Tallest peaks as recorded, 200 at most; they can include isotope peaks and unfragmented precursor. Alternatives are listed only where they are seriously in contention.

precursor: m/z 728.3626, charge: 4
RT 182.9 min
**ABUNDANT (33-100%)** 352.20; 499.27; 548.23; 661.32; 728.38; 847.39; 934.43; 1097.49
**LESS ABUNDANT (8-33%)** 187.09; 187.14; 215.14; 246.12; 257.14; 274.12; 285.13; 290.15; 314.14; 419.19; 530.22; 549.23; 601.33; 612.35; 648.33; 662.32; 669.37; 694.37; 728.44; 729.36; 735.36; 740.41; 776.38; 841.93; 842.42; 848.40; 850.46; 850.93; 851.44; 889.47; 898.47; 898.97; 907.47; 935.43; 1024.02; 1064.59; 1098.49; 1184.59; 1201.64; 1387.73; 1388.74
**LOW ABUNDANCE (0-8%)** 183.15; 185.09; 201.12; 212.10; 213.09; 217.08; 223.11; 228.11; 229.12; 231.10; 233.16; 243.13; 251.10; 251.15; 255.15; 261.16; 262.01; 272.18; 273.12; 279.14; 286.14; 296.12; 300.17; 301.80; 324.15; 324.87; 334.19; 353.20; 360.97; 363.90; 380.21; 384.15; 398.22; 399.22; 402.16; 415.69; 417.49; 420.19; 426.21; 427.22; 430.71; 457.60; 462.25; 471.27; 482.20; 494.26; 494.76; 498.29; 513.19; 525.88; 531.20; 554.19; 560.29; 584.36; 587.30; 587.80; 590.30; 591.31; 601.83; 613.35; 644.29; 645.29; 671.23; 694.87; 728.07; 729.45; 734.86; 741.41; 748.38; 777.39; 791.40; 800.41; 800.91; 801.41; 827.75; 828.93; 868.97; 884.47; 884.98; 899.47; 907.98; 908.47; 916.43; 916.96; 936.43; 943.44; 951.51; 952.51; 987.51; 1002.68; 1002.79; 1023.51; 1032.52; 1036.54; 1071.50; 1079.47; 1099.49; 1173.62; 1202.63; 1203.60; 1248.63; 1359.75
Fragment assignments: PD-28 internal at 185.09; a2 at 187.14; PN internal at 212.10; PD internal at 213.09; b2 at 215.14; DT internal at 217.08; YS-28 internal at 223.11; FI-28 internal at 233.16; LE internal at 243.13; SW-28 internal at 246.12; YS internal at 251.10; IH internal at 251.15; HF-28 internal at 257.14; FI internal at 261.16; WL-28 internal at 272.18; y2-17 at 273.12; SW internal at 274.12; HF internal at 285.13; HF internal+i at 286.14; y2 at 290.15; PDT-18 internal at 296.12; WL internal at 300.17; PDT internal at 314.14; HW internal at 324.15; b3-18 at 334.19; b3 at 352.20; b3+i at 353.20; IHF internal at 398.22; y3-17 at 402.16; y6-17(2+) at 415.69; y3 at 419.19; y3+i at 420.19; PDTI internal at 427.22; PNLH internal at 462.25; a4 at 471.27; b4 at 499.27; y4-18 at 530.22; y4-17 at 531.20; y4 at 548.23; y4+i at 549.23; a5 at 584.36; b11(2+) at 601.33; b11(2+)+i at 601.83; b5 at 612.35; b5+i at 613.35; y5-17 at 644.29; PNLHW internal at 648.33; y5 at 661.32; y5+i at 662.32; b6 at 669.37; b12(2+) at 694.37; b12(2+)+i at 694.87; b7 at 740.41; b7+i at 741.41; b14-18(2+) at 791.40; b14(2+) at 800.41; b14(2+)+i at 800.91; b14(2+)+2i at 801.41; b15-18(2+) at 841.93; b15-18(2+)+i at 842.42; y6 at 847.39; y6+i at 848.40; b15(2+) at 850.93; b15(2+)+i at 851.44; b16-18(2+) at 898.47; b16-18(2+)+i at 898.97; b16-18(2+)+2i at 899.47; b16(2+) at 907.47; b16(2+)+i at 907.98; b16(2+)+2i at 908.47; y7 at 934.43; y7+i at 935.43; y7+2i at 936.43; b9 at 951.51; b9+i at 952.51; b18-18(2+) at 1023.51; b18-18(2+)+i at 1024.02; b18(2+) at 1032.52; b10 at 1064.59; y8-18 at 1079.47; y8 at 1097.49; y8+i at 1098.49; y8+2i at 1099.49; b11 at 1201.64; b12 at 1387.73; b12+i at 1388.74
Assignment: TIHFIGAPNLHWPDTIYSWLEEDR
Est. probability: 99%
Not ruled out: n/a
PTMs: none | Mass error: +2.6 ppm | Intensity explained: 76% | Bonds covered: 19 of 23 | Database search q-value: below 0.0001 | From protein: Rubredoxin:oxygen oxidoreductase, putative (CT2285, Q8KA83) | Protein positions: 138-161

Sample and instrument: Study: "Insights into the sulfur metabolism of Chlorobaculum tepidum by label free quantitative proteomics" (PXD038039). The specimen is from Chlorobaculum tepidum TLS. Experimental condition: material: whole cell lysate; time: 40 hours post incubation. For digestion, trypsin was used. Fragment ions were generated by HCD.